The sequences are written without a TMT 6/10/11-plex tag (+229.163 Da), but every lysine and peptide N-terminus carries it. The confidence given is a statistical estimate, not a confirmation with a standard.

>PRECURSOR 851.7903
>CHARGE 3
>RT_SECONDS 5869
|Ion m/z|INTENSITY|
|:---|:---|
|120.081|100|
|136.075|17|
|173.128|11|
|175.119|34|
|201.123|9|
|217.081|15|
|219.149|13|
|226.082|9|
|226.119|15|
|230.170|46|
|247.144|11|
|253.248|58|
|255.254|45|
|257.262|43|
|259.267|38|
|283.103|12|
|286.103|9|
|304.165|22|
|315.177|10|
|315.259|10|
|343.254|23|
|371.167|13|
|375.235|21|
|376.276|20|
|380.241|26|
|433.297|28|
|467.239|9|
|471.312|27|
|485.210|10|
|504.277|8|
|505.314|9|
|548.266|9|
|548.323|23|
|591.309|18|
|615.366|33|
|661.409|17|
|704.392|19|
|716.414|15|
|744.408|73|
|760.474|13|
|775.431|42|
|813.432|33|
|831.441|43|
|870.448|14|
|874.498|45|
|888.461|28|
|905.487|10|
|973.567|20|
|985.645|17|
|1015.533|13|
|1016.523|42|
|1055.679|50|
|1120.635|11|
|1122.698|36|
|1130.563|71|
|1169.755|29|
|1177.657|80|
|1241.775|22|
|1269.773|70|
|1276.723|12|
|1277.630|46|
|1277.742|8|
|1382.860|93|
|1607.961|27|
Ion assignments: 120.081: Imm-F; 173.128: int LS-CO; 175.119: y1; 201.123: int LS; 217.081: int SE; 219.149: int FV-CO; 230.170: intact tag; 247.144: int FV; 304.165: int FVG; 315.259: a1; 343.254: b1; 375.235: y3; 471.312: b2; 504.277: y4; 591.309: y5; 615.366: b4; 704.392: y6; 716.414: a5; 744.408: b5; 775.431: y7; 813.432: b6-H2O; 831.441: b6; 870.448: b7-H2O; 874.498: y8; 888.461: b7; 973.567: y9; 1016.523: b8; 1120.635: y10; 1130.563: b9; 1177.657: y11; 1276.723: y12; 1277.630: b10
Candidate peptides:
#1 LQGSESGQNFVGFVVALSESIR	very high
Modified residues: only the fixed ones
Chemical formula: C110[13C]4H182N29[15N]O36
Explained intensity: 55%
Protein match: Serine/threonine-protein phosphatase 2A activator (KIW84_074446, A0A9D4VRB5)
Species: Pisum sativum
Observed mass: 2552.349 Da

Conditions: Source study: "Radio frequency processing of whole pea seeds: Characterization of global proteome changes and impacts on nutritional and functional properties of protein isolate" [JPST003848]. Sample: Lathyrus oleraceus subsp. oleraceus. Sample details: material: seed protein isolate. Digestion protease: trypsin. Spectrometer: Q Exactive.